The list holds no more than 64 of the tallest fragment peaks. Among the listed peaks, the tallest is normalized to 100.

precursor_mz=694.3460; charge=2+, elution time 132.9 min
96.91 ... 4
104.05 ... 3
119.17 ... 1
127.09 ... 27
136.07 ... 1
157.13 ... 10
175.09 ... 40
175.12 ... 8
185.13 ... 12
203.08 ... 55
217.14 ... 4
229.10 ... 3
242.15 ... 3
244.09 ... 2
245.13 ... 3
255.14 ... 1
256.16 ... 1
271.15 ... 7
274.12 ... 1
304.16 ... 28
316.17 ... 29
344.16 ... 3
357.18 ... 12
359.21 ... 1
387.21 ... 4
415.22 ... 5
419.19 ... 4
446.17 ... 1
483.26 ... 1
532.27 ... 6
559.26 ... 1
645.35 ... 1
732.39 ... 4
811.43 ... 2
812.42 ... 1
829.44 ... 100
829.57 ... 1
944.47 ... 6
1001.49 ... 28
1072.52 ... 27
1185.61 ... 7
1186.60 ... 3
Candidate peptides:
  AMLAGDPSILDER, probability 99%
Calculated mass: 1386.6813 Da | Backbone bonds with an ion: 11 of 12 | Residues the ladder does not order: A1-M2
Peak annotations: 175.12 [y1] | 304.16 [y2] | 419.19 [y3] | 532.27 [y4] | 645.35 [y5] | 732.39 [y6] | 829.44 [y7] | 415.22 [y7^2] | 944.47 [y8] | 1001.49 [y9] | 1072.52 [y10] | 1185.61 [y11] | 203.08 [b2] | 316.17 [b3] | 387.21 [b4] | 559.26 [b6] | 811.43 [y7-H2O] | 812.42 [y7-NH3] | 175.09 [a2] | 359.21 [a4] | 157.13 [internal LA-CO] | 185.13 [internal LA] | 217.14 [internal ML-CO] | 242.15 [internal LAG] | 244.09 [internal AGD] | 245.13 [internal ML] | 357.18 [internal LAGD] | 104.05 [immonium M]

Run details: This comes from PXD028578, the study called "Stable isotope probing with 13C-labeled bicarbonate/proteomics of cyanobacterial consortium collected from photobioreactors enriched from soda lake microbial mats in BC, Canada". Experimental condition: organism: cyanobacterial consortium (Candidatus Phormidium alkaliphilum with heterotrophic bacteria); material: cell pellet; treatment: 13C-bicarbonate (2% 13C); setting: stirred photobioreactor, 16:8 h light:dark. Proteolytic enzyme: trypsin. Instrument and fragmentation method: Q Exactive, HCD.